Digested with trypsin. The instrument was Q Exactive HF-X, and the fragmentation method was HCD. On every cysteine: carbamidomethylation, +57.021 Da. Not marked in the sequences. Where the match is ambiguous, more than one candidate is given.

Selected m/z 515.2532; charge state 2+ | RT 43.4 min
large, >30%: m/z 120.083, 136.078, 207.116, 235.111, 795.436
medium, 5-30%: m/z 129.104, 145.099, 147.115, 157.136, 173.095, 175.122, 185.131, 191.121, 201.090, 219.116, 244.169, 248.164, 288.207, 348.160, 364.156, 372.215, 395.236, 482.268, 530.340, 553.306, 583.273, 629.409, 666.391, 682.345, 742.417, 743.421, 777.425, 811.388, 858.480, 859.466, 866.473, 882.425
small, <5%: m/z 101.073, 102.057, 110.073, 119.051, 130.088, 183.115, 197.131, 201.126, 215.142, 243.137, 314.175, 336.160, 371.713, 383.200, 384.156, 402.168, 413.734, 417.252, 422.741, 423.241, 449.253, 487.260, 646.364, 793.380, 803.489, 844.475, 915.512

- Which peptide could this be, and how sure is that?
  FAEVCFTR
Estimated probability: 0.99

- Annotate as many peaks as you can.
  imm E at 102.06, imm F at 120.08, y1 at 175.12, a2 at 191.12, b2 at 219.12, b3 at 348.16, y3 at 423.24, y4 at 583.27, y5 at 682.35, y6-H2O at 793.38, y6 at 811.39, y7 at 882.43
Further peaks fit a co-eluting peptide: YAELASFTK/2 at m/z 515.27, with y1 at 147.12, b2 at 235.11, y2 at 248.16, b3 at 364.16, y3 at 395.24, y4 at 482.27, y5 at 553.31, y6 at 666.39, y7 at 795.44, y8 at 866.47